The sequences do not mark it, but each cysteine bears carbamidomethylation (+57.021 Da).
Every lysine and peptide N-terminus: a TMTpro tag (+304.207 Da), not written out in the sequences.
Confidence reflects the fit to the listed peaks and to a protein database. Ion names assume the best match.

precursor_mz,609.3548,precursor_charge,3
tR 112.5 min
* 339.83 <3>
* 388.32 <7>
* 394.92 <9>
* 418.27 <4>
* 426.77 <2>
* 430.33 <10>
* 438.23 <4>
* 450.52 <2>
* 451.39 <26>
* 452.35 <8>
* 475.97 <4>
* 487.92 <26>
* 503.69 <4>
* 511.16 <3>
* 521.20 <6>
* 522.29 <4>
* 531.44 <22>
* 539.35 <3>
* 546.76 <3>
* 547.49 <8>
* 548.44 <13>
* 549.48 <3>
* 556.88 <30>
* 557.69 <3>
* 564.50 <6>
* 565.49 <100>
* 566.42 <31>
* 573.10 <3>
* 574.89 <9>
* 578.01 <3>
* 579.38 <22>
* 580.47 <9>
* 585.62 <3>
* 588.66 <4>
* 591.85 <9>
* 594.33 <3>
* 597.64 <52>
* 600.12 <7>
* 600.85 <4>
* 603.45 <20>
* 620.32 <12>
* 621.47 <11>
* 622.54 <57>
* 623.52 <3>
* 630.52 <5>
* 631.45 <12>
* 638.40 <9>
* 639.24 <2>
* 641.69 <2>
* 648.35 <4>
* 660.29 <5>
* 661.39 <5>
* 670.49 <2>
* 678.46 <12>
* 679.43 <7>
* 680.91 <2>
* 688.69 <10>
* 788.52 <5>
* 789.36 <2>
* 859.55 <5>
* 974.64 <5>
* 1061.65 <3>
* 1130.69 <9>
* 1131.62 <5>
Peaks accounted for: 394.92 (b4²⁺) | 430.33 (b5²⁺) | 451.39 (y1) | 452.35 (y1 isotope) | 487.92 (b6²⁺) | 531.44 (b7²⁺) | 547.49 (b2) | 548.44 (y2-NH3) | 549.48 (y2-NH3 isotope) | 565.49 (y2) | 566.42 (y2 isotope) | 574.89 (b8²⁺ or y8-H2O²⁺) | 603.45 (precursor-H2O³⁺) | 622.54 (b9-H2O²⁺) | 631.45 (b9²⁺ or y9-H2O²⁺) | 678.46 (y3) | 679.43 (y3 isotope) | 688.69 (b10²⁺) | 788.52 (b4) | 789.36 (b4 isotope) | 859.55 (b5) | 974.64 (b6) | 1061.65 (b7) | 1130.69 (b8-H2O) | 1131.62 (b8-H2O isotope)
Top candidate: LELQADSSLNK
Match confidence: 99%
Elemental formula: C67[13C]14H138N16[15N]4O26
Theoretical neutral mass: 1825.0442 Da
Error: -0.9 ppm
Matched intensity: 61%
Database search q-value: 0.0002
Species: Homo sapiens
Observed mass: 1825.043 Da
Stretches of unproven order: L1-E2, L3-Q4

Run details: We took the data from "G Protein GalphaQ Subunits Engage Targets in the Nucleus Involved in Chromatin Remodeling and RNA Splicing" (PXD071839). organism=Homo sapiens. Biotin labeling (500 µM, 1 h), streptavidin pulldown, on-bead trypsin digestion, TMT10plex labeling, high-pH reversed-phase fractionation into 8 fractions; nano-LC C18 on Orbitrap Fusion with multinotch SPS-MS3; Proteome Discoverer 2.4. Experimental condition: strain: HEK293A; material: cells; extract: streptavidin pulldown of biotinylated proteins; multiplexed conditions: Galphaq(Q209L)-TurboID, Galphaq(wild type)-TurboID, TurboID-CaaX control. Digestion enzyme: trypsin. These are CID spectra acquired on Orbitrap Fusion. Fragment tolerance: 0.5 m/z.